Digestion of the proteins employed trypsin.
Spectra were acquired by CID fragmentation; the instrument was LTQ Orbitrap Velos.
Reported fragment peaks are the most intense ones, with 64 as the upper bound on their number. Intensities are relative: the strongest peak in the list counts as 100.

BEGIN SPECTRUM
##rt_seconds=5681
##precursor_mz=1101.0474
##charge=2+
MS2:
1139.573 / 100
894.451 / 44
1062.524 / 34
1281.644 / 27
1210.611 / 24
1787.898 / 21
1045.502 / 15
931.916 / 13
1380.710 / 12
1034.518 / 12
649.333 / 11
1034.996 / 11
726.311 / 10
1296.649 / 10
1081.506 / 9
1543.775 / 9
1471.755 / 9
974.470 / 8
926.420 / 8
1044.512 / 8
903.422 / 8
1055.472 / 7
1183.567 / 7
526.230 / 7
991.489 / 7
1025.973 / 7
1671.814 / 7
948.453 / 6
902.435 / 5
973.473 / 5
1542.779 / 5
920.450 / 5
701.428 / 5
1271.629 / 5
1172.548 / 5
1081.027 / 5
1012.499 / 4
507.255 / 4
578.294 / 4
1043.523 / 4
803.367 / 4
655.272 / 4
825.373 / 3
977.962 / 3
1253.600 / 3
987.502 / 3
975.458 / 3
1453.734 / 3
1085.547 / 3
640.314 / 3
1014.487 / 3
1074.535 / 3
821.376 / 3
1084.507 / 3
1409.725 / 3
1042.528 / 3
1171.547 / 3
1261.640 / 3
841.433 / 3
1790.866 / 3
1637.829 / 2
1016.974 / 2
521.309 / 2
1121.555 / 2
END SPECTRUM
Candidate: ENGIPFYVAAPGTTFDFNLK, 0.90
Elemental formula: C104H149N23O30 | Precursor error: -1.7 ppm | Matched intensity: 63% | Bond coverage: 8 of 19 | Order taken from the database: E1-I4, P5-F6, G12-D16, F17-K20
Peak annotations:
521.31 y4
1042.53 y9
1139.57 y10
1210.61 y11
1281.64 y12
1380.71 y13
1543.78 y14
1787.90 y16
894.45 y16(2+)
821.38 b7
920.45 b8
991.49 b9
1062.52 b10
1121.56 y10-H2O
640.31 b6-H2O
803.37 b7-H2O
902.44 b8-H2O
903.42 b8-NH3
973.47 b9-H2O
974.47 b9-NH3
1044.51 b10-H2O
1045.50 b10-NH3
578.29 PFYVA internal
649.33 PFYVAA internal